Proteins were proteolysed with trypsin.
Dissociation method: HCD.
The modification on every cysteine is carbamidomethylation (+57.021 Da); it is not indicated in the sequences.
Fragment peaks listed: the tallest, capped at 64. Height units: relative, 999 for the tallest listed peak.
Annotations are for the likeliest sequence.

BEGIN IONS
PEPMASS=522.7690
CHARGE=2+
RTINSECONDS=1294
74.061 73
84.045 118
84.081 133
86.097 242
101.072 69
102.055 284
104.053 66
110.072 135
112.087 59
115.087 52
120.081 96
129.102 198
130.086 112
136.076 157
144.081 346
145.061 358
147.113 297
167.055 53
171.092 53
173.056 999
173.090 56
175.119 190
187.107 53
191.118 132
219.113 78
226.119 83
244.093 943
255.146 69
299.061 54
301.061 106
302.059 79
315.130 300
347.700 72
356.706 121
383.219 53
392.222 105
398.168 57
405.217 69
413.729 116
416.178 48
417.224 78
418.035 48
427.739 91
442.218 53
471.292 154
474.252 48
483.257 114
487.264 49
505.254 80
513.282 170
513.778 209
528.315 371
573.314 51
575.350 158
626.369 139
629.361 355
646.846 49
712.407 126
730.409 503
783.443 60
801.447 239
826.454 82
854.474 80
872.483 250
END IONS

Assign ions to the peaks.
147.113 [y1], 471.292 [y4], 528.315 [y5], 629.361 [y6], 730.409 [y7], 801.447 [y8], 872.483 [y9], 173.056 [b1], 244.093 [b2], 315.130 [b3], 416.178 [b4], 129.102 [y1-H2O], 130.086 [y1-NH3], 356.706 [y7-H2O^2], 392.222 [y8-H2O^2], 854.474 [y9-H2O], 427.739 [y9-H2O^2], 398.168 [b4-H2O], 145.061 [a1], 173.090 [internal AT], 226.119 [internal PQ], 74.061 [imm(T)], 84.045 [imm(E-H2O)], 84.081 [imm(K-NH3)], 101.072 [imm(Q)], 102.055 [imm(E)]

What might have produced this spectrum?
[+43.0058]-EAATTGPQVK
Conf.: 99%

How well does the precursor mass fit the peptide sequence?
From the calculated m/z, 522.7696, an error of -1.2 ppm follows.

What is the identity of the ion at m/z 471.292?
Identity of m/z 471.292: y4 - the last 4 residues (PQVK), charge 1+.